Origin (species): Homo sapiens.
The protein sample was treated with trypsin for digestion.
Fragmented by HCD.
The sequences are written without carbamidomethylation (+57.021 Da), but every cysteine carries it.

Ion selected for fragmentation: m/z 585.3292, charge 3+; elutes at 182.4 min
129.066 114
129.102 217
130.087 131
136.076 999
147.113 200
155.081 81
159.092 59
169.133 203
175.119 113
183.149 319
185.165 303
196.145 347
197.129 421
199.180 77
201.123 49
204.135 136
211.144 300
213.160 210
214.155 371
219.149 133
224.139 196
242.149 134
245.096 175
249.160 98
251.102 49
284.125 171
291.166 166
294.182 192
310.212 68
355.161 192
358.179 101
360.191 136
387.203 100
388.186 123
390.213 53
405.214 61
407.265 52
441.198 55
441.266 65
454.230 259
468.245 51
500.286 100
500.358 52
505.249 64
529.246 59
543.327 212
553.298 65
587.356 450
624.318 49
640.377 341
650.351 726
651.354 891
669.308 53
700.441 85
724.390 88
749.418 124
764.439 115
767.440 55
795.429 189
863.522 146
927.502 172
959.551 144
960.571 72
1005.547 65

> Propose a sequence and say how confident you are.
LVLDPGEAPLVPVYSGK (99%)

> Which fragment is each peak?
129.102 y1-H2O, 130.087 y1-NH3, 136.076 imm Y, 147.113 y1, 185.165 a2, 204.135 y2, 213.160 b2, 284.125 int(PGE), 291.166 y3, 310.212 int(PLV), 355.161 int(PGEA), 360.191 int(PVY), 407.265 int(PLVP), 441.266 b4, 454.230 y4, 553.298 y5, 650.351 y6, 724.390 b7, 749.418 y7, 795.429 b8, 959.551 y9

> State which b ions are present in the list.
b2, b4, b7 and b8.

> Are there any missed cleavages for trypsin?
None were missed.